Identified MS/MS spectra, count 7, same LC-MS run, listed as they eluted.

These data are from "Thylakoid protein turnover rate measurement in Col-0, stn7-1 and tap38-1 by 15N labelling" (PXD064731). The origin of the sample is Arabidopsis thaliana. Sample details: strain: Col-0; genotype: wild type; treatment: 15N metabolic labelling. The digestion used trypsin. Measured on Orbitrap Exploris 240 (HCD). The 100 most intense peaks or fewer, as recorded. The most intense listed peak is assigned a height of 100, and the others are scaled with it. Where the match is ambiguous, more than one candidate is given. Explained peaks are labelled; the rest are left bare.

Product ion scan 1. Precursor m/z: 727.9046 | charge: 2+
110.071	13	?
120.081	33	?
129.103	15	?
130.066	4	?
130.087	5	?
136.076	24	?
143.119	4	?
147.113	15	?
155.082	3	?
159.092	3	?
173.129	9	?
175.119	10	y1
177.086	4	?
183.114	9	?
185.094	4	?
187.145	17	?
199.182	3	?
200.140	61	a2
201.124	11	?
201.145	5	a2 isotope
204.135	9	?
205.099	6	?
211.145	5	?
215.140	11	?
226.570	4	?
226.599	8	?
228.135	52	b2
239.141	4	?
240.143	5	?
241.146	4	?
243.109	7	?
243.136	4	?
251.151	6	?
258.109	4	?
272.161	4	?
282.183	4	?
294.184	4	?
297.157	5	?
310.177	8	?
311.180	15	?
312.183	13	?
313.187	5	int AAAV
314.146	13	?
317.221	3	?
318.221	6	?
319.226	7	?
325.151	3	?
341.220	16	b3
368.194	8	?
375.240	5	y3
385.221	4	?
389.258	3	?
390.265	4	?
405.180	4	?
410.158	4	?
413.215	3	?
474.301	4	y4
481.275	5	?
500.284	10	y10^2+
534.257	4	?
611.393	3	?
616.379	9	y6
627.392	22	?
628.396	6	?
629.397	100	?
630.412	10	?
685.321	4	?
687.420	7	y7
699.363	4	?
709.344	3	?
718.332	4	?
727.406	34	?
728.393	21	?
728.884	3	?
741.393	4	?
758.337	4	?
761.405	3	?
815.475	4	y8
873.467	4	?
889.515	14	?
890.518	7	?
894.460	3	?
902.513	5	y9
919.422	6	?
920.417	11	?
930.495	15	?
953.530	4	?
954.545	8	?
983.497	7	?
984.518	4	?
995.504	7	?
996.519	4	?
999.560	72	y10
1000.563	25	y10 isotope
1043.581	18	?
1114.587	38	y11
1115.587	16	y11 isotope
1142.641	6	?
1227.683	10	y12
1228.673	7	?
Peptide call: NLIDPSQAAAVSIR (99%)

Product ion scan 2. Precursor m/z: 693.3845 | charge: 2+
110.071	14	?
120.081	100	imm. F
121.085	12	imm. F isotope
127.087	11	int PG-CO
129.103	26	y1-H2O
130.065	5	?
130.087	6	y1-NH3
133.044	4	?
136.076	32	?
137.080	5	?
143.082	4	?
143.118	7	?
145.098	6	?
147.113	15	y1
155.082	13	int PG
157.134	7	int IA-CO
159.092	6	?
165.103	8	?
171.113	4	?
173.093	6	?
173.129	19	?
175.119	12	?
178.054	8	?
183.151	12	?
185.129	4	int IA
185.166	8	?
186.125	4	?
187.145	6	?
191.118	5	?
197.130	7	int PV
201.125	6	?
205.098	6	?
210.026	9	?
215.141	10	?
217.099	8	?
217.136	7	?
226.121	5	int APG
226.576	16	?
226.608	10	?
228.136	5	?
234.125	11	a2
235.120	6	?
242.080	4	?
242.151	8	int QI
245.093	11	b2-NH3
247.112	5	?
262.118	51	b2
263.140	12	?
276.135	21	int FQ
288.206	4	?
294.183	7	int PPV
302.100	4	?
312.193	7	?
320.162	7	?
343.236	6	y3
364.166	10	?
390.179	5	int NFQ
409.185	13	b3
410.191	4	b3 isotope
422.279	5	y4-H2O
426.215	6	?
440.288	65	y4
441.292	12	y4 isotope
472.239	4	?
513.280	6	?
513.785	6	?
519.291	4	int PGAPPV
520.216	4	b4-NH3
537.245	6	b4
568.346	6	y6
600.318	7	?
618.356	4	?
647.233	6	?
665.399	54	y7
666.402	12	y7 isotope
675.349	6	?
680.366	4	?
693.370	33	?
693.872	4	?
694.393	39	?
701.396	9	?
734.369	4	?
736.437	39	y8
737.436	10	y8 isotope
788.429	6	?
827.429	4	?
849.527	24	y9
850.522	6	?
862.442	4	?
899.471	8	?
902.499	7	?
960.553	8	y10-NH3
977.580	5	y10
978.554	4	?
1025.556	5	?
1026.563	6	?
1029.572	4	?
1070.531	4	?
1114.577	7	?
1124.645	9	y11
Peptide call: FNFQIAPGAPPVK (99%)

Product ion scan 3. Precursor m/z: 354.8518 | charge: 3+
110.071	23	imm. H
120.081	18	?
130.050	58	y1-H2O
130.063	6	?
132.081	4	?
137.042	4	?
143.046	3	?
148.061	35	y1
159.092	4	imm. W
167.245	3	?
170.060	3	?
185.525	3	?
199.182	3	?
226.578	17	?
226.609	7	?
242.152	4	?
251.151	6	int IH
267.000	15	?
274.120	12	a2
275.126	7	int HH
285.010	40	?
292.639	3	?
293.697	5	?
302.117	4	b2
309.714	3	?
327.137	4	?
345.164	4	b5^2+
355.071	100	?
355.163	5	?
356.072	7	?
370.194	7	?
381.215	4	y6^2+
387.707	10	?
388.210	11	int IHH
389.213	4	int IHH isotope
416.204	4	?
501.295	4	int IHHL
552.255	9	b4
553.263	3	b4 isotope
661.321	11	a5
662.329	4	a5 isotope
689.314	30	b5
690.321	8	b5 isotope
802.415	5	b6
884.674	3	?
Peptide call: DWIHHLLE (98%)

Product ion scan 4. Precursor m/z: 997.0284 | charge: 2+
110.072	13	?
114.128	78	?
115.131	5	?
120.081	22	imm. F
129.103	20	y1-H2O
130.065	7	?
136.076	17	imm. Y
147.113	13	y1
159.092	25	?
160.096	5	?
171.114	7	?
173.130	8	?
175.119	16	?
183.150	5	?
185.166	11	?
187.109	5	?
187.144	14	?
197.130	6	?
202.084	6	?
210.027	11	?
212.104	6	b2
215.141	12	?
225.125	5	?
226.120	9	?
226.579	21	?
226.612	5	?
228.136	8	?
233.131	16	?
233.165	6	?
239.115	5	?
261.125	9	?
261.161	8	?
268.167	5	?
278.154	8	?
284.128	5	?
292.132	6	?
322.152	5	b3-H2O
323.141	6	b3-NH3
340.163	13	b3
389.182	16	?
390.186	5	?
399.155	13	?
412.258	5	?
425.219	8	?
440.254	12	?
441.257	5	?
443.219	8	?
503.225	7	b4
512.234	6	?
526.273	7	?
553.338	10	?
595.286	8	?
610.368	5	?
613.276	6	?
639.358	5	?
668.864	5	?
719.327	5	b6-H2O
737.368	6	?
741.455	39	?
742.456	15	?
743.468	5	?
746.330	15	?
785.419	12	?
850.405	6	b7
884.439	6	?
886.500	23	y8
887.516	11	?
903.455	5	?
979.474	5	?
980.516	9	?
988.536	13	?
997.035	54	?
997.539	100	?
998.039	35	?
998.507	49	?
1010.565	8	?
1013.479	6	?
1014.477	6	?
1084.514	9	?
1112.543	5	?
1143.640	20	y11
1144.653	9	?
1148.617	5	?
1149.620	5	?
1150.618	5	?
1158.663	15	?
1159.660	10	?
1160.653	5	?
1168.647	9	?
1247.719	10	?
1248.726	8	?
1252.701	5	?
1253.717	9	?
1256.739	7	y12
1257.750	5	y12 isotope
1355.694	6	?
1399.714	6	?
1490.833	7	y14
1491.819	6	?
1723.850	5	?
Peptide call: NPQYSFLGSLPTQLQATK (90%)

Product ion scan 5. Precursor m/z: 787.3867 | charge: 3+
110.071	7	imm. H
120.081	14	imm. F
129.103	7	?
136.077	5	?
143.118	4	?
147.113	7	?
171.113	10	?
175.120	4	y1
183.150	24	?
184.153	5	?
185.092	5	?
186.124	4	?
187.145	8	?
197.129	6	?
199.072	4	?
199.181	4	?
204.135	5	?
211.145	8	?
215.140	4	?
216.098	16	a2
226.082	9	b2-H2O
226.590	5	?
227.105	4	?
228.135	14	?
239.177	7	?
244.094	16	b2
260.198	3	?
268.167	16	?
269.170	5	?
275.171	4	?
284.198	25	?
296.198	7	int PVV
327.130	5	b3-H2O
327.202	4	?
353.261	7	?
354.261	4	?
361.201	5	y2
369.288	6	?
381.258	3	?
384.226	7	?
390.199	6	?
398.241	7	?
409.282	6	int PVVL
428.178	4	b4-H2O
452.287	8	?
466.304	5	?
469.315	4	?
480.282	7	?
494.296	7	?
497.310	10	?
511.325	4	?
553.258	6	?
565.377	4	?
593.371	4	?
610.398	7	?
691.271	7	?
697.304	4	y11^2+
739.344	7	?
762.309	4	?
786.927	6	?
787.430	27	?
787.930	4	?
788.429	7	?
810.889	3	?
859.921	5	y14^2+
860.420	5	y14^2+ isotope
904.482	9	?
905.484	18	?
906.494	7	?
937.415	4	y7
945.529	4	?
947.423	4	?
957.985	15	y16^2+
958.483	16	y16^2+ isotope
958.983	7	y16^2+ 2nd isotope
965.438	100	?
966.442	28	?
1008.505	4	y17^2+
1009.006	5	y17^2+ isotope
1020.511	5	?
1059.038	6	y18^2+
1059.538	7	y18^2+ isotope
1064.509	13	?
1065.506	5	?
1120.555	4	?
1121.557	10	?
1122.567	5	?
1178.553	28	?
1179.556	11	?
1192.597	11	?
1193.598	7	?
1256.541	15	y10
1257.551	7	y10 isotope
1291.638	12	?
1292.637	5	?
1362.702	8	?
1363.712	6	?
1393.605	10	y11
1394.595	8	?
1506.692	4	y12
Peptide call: NETTPVVLLHGFDSSC[+57.0215]LEWR (99%)
Apparently also in the isolation window: IGIINVPEWYDAGK [z=2] - y1 147.11, b2 171.11, y2 204.14, y3 275.17, b3 284.20, y4 390.20, b5 511.33, b6 610.40, y6 739.34, y8 965.44, y9 1064.51, y10 1178.55, y11 1291.64

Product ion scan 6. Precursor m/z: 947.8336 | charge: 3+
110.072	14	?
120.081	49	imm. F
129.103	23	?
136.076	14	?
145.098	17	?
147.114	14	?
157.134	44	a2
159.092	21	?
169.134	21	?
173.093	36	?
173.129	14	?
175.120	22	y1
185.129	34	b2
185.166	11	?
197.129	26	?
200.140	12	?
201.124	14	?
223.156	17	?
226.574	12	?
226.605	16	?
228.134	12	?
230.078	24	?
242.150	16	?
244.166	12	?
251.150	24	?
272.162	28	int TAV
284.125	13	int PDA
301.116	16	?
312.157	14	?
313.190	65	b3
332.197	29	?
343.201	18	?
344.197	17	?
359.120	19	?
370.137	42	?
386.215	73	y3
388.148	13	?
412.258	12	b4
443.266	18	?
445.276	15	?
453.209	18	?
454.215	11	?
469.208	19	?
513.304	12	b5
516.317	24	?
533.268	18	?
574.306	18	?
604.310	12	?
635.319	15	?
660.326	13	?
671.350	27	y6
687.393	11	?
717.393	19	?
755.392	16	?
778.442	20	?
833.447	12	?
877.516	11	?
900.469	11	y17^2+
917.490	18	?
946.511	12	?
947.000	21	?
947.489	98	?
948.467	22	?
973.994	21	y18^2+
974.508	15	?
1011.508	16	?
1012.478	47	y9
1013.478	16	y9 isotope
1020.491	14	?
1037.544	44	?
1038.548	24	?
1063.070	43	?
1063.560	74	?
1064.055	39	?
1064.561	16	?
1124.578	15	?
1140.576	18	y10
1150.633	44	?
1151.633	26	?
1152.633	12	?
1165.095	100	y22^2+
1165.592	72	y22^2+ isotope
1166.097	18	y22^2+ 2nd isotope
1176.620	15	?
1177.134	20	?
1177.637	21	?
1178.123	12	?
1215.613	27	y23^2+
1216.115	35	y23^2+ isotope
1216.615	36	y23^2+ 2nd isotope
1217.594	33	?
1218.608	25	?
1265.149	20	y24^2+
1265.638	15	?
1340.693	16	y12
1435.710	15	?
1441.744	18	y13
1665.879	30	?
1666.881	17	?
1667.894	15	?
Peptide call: ALQVTPDAVFSTAVTSLKPEDGLDPNR (99%)

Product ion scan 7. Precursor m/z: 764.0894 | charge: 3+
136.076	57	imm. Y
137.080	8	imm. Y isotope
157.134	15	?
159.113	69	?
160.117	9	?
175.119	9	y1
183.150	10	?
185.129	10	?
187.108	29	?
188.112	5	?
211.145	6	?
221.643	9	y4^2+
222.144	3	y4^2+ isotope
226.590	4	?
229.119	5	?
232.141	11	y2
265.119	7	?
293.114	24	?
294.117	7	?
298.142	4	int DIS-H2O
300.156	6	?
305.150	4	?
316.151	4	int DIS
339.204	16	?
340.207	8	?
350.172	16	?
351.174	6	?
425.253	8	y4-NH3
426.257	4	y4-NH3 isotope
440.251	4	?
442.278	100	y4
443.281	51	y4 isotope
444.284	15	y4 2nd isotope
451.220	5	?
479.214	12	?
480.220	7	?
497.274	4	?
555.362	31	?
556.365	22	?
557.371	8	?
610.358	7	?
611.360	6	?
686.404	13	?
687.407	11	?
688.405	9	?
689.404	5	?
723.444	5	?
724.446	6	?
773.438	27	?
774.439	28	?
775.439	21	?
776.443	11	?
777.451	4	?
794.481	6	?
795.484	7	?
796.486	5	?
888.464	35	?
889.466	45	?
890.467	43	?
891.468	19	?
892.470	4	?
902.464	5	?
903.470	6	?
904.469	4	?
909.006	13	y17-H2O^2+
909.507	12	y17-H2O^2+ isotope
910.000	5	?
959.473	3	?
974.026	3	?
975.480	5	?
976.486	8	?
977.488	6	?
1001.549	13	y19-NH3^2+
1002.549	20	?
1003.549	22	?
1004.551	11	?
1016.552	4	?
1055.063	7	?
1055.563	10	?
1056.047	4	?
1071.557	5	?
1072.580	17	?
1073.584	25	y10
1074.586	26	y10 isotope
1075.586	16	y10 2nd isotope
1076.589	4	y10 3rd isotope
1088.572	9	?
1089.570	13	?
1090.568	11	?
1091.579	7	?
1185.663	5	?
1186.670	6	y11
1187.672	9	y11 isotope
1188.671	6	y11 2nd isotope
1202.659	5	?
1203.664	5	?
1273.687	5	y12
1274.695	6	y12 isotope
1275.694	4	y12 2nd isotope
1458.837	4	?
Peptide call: SLALALYGDISLTQITGMPLGR (90%)